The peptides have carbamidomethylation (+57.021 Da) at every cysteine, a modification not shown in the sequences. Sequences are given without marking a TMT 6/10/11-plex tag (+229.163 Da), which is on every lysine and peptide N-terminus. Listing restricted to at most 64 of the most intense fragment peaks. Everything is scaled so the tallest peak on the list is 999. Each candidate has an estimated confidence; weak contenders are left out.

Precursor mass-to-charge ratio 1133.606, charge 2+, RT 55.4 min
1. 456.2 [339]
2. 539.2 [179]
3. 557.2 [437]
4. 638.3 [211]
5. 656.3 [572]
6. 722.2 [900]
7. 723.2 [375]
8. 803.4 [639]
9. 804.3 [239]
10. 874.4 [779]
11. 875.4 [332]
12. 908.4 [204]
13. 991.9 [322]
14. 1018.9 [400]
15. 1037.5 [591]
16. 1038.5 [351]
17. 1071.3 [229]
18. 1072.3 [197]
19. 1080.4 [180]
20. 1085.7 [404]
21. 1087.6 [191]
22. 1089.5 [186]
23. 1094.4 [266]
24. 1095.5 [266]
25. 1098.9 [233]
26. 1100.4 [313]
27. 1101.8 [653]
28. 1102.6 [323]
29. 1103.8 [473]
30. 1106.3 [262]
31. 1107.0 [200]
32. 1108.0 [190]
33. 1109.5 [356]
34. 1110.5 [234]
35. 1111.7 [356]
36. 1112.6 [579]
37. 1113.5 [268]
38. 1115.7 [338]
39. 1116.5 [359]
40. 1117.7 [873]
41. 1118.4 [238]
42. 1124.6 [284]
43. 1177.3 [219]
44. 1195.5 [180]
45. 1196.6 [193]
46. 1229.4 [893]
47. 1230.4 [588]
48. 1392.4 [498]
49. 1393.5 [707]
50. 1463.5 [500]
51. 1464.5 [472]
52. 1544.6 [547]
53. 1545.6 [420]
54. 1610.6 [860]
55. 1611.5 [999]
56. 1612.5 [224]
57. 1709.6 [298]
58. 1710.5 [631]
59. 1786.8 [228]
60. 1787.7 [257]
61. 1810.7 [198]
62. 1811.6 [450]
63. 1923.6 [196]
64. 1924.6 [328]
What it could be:
1. LLTVFAYGTYADYLAEAR (near certain)
Mods: only the fixed ones; Calculated mass: 2265.1884 Da; Matched intensity: 55%; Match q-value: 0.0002; Taxon: Homo sapiens; Neutral mass: 2265.197 Da
Peak labels: 1611.5 (y14 M+1); 722.2 (y6); 1229.4 (y11); 1610.6 (y14); 874.4 (b6); 803.4 (b5); 1037.5 (b7); 1230.4 (y11 M+1); 656.3 (b4); 1544.6 (b12); 1463.5 (y13); 1392.4 (y12); 1464.5 (y13 M+1); 557.2 (b3); 1545.6 (b12 M+1); 723.2 (y6 M+1); 1038.5 (b7 M+1); 456.2 (b2); 875.4 (b6 M+1); 1709.6 (y15); 1124.6 (p-H2O 2+); 1094.4 (b8); 804.3 (b5 M+1); 1071.3 (y9); 638.3 (b4-H2O); 908.4 (y8); 1810.7 (y16); 1072.3 (y9 M+1); 1923.6 (y17); 1195.5 (b9); 539.2 (b3-H2O)

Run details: The sample was taken from Homo sapiens. Recorded for this sample: material: cultured cells (cell lysate); medium: RPMI with 10% FBS. For digestion, trypsin was used. Spectra were acquired by CID fragmentation; the instrument was Orbitrap Fusion Lumos. Expect fragment mass errors of up to 0.5 m/z.